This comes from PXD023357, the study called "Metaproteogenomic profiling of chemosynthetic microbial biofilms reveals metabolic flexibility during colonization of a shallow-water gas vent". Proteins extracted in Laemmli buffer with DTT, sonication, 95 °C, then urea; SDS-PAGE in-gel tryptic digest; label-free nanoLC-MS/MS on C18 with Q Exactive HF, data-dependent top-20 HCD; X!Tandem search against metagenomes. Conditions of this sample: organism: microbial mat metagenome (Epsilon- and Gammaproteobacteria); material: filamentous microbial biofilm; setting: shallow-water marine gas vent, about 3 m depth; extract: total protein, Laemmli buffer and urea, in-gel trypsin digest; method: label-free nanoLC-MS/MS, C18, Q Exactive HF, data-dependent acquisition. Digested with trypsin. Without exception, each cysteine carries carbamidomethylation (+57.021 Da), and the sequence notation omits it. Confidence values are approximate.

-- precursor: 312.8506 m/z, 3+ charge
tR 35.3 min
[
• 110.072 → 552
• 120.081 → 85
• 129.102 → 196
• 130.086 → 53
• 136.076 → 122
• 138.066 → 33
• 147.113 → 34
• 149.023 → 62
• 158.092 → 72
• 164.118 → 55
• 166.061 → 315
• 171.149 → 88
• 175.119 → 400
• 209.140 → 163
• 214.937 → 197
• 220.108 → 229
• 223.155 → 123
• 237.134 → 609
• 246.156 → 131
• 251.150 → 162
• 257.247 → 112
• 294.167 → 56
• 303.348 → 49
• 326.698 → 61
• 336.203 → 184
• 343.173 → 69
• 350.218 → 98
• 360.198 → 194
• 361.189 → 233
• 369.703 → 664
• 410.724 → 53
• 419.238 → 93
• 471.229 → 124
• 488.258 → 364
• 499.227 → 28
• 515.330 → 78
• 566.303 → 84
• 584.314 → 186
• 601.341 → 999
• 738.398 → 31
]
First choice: VVHLQNAR
Est. probability: 0.99
Modified residues: none; Chemical formula: C40H69N15O11; Monoisotopic mass: 935.5301 Da; Backbone bonds with an ion: 7 of 7; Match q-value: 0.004; Cleavage: one end was not made by the enzyme; Stretches of unproven order: none
Fragment assignments: immonium H at 110.072, y1-NH3 at 158.092, a2 at 171.149, y1 at 175.119, internal-VH-CO at 209.140, internal-HL-CO at 223.155, internal-VH at 237.134, y2 at 246.156, internal-HL at 251.150, b3 at 336.203, y3-NH3 at 343.173, internal-VHL at 350.218, y3 at 360.198, y6-NH3²⁺ at 361.189, y6²⁺ at 369.703, y7-NH3²⁺ at 410.724, y7²⁺ at 419.238, y4-NH3 at 471.229, y4 at 488.258, y5-NH3 at 584.314, y5 at 601.341, y6 at 738.398